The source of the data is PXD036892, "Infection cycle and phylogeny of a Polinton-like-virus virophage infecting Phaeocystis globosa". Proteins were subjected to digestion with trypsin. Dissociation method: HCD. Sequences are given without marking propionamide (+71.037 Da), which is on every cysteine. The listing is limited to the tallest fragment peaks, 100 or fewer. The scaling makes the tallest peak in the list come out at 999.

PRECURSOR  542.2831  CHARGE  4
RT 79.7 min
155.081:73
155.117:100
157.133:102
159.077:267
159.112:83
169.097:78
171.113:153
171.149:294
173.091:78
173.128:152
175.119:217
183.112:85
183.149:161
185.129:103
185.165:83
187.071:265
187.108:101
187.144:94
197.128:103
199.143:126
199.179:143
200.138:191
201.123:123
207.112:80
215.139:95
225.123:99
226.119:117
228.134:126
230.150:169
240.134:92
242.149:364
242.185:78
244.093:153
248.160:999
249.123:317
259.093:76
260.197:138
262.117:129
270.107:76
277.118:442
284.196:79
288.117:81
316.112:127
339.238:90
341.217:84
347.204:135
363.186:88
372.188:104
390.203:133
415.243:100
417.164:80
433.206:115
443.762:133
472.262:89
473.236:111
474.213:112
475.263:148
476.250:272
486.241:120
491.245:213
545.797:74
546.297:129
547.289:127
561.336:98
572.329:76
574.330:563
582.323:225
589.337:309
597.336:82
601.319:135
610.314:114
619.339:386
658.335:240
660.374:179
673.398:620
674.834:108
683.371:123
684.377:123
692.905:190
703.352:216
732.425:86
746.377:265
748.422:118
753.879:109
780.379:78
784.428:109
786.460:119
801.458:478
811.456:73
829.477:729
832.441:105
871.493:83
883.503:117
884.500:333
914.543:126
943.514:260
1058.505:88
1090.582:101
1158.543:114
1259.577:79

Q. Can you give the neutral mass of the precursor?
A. Neutral mass = 4 × (m/z − 1.00728) = 2165.103 Da.

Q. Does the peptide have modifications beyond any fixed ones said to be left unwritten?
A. No modification to report.

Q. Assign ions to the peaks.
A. 248.160 [y2+] | 363.186 [y3+] | 491.245 [y4+] | 619.339 [y5+] | 732.425 [y6+] | 829.477 [y7+] | 415.243 [y7++] | 943.514 [y8+] | 472.262 [y8++] | 1090.582 [y9+] | 545.797 [y9++] | 610.314 [y10++] | 674.834 [y11++] | 703.352 [y12++] | 753.879 [y13++] | 200.138 [b2+] | 347.204 [b3+] | 476.250 [b4+] | 589.337 [b5+] | 660.374 [b6+] | 230.150 [y2-H2O+] | 173.091 [y3-H2O++] | 473.236 [y4-H2O+] | 474.213 [y4-NH3+] | 601.319 [y5-H2O+] | 811.456 [y7-H2O+] | 780.379 [y14-H2O++] | 183.112 [b2-NH3+] | 1058.505 [b10-H2O+] | 561.336 [a5+] | 270.107 [internal TGE-H2O] | 288.117 [internal TGE] | 316.112 [internal GEE] | 339.238 [internal PIK] | 372.188 [internal KQD] | 390.203 [internal FEI] | 417.164 [internal TGEE] | 582.323 [internal PIKQD] | 683.371 [internal PIKQDT]

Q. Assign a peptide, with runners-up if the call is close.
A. AKFEIATGEEFNPIKQDTK
Confidence in the match: 99%
Other candidates: none close

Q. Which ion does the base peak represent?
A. The peak at m/z 248.160 is the ion y2+, which here means the last 2 residues (TK), charge 1+.

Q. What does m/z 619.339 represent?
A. Assignment for m/z 619.339: y5+, i.e. the last 5 residues (KQDTK), charge 1+.

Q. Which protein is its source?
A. inorganic diphosphatase (PANT1444_LOCUS18745, A0A7S0HZZ9, Phaeocystis antarctica), residues 295 to 313.

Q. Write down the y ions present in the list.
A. y2, y3, y4, y5, y6, y7, y8, y9, y10, y11, y12 and y13.